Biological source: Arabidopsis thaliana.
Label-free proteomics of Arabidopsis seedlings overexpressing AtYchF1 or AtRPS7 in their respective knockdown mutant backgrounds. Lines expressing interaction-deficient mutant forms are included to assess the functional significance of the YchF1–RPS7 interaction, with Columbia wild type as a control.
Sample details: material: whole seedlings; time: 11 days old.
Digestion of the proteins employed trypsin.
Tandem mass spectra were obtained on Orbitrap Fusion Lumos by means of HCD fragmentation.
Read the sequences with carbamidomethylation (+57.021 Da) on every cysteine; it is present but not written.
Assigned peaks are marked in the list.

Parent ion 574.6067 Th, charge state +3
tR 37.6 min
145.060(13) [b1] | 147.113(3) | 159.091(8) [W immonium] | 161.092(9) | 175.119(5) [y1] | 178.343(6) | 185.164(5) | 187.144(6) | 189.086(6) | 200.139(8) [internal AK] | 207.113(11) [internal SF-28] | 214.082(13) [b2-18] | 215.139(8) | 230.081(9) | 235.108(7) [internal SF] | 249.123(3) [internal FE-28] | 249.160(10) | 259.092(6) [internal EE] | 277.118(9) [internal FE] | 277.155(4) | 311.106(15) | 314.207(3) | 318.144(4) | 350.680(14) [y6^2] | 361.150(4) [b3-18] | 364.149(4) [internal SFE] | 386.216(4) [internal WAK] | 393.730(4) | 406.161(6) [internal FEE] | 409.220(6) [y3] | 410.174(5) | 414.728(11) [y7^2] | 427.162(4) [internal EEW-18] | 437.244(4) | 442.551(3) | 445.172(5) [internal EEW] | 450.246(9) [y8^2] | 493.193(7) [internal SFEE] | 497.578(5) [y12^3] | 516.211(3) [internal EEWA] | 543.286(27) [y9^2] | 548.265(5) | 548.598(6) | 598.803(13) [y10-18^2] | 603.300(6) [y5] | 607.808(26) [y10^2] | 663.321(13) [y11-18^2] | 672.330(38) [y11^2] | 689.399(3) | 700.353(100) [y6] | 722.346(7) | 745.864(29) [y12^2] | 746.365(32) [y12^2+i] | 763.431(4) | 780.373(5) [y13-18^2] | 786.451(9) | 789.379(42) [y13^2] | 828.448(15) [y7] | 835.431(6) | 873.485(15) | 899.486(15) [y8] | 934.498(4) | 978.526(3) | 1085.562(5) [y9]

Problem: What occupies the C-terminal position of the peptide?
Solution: R, arginine.

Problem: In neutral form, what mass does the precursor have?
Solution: The calculation (m/z − 1.00728) × 3 returns 1720.798 Da.

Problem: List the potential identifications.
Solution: (carb)-TSFEEWAKPGHFSR, 85%